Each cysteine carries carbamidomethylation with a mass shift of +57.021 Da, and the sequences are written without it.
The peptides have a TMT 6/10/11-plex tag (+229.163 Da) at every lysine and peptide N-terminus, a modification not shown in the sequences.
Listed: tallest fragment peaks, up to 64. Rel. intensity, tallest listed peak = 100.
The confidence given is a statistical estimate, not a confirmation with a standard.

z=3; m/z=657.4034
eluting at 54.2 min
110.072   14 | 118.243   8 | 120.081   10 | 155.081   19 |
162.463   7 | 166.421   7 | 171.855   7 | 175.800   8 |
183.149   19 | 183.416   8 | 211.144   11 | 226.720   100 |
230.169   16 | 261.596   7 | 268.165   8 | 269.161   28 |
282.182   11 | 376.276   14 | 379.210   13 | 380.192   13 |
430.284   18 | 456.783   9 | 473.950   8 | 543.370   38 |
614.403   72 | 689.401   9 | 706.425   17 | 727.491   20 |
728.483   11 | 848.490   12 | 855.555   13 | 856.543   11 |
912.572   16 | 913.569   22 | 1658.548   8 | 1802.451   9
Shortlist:
  SLLALQGPLAAPVLQHL - 0.99
Mods: only the fixed ones; Molecular formula: C89[13C]4H157N22[15N]O23; Error: -2.2 ppm; Matched intensity: 59%; Stretches of unproven order: S1-L2, P8-A11, P12-Q15, H16-L17
Fragment annotation:
269.161,y2
706.425,y6
430.284,b2
543.370,b3
614.403,b4
727.491,b5
855.555,b6
912.572,b7
379.210,y3-H2O
380.192,y3-NH3
689.401,y6-NH3
155.081,int(GP)
183.149,int(PL-CO)
211.144,int(PL)
268.165,int(GPL)
282.182,int(PLA)
110.072,immonium H
230.169,whole tag
728.483,b5 iso1

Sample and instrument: organism=Arabidopsis thaliana. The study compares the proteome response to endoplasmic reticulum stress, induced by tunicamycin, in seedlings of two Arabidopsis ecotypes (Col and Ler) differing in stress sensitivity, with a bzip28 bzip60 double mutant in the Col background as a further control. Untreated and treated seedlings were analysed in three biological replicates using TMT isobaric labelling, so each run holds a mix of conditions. Sample details: material: whole seedlings. Digestion enzyme: trypsin. Fragmentation by HCD; spectra measured on Q Exactive.